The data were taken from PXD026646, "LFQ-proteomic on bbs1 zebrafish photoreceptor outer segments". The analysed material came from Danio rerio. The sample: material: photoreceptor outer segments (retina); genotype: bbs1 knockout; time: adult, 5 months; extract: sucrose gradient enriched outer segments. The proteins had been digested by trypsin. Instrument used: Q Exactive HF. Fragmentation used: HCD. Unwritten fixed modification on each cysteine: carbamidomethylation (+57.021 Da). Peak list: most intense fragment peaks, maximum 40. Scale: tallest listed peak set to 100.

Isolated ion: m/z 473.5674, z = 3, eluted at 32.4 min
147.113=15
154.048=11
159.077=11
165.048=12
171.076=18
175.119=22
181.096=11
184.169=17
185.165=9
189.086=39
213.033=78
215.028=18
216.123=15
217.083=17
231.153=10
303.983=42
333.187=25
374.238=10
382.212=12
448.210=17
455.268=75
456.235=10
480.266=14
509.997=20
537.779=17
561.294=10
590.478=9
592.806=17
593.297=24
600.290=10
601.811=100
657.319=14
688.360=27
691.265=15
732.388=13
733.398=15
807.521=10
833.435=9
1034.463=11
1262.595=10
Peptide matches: {"SEQDRLELDSAR": "99%"}
Molecular formula: C56H95N19O24
Monoisotopic mass: 1417.6797 Da
Mass error: +0.4 ppm
Intensity explained: 38%
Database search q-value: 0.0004
From protein: Rootletin isoform X1 (crocc, A0AC58IFC5)
Protein positions: 757-768
Protein's organism: Danio rerio
Precursor neutral mass: 1417.680 Da
Residues the ladder does not order: S1-E2, R5-E7, S10-A11
Labelled peaks: 175.119 -> y1+, 333.187 -> y3+, 448.210 -> y4+, 561.294 -> y5+, 480.266 -> y8++, 537.779 -> y9++, 601.811 -> y10++, 217.083 -> b2+, 592.806 -> y10-H2O++, 593.297 -> y10-NH3++, 657.319 -> y11-H2O++, 189.086 -> a2+